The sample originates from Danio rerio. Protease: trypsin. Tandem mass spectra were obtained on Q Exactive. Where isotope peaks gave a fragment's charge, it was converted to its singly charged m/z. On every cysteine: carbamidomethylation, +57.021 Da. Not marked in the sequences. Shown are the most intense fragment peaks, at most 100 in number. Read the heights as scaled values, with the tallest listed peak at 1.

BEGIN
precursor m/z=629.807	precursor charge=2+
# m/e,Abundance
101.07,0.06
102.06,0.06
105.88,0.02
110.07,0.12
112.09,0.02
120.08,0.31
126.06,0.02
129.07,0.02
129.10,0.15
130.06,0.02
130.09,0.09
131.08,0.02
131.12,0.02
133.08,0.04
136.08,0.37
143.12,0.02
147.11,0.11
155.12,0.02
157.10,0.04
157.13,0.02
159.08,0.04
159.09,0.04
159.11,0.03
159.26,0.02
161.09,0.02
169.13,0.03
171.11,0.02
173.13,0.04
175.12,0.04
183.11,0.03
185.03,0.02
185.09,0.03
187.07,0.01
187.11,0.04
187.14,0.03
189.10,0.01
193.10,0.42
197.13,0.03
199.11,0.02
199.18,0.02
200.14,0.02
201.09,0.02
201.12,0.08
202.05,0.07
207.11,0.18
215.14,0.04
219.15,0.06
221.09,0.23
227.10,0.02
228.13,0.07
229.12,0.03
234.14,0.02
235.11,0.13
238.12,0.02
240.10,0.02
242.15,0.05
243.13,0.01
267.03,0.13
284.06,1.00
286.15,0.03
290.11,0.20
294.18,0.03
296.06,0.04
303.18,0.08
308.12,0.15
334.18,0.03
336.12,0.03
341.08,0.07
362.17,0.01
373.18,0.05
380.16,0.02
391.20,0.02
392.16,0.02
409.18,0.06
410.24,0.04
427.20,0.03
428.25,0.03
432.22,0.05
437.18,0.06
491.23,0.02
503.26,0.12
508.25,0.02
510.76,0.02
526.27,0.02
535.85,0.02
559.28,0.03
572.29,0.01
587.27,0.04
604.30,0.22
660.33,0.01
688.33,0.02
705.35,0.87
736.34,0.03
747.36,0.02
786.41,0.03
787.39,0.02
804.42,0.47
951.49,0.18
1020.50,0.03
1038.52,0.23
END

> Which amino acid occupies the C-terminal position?
Lysine (K)

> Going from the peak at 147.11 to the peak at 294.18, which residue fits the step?
The gap comes to 147.07. The residue that fits is phenylalanine (F), residue mass 147.07.

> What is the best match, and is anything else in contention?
{"ELIM[Oxidation]TTMEFK": 0.85}

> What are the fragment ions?
  705.35 b6
  120.08 imm(F)
  604.30 b5
  129.10 y1-H2O
  503.26 b4
  147.11 y1
  130.09 y1-NH3
  102.06 a1
  215.14 a2
  294.18 y2
  243.13 b2
  362.17 int. IM[Oxidation]T

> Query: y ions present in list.
y1 and y2.

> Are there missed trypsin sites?
Missed sites: 0.

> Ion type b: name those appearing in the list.
b2, b4, b5 and b6.

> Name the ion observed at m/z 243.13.
m/z 243.13 is assigned as b2, that is, the first 2 residues (EL), charge 1+.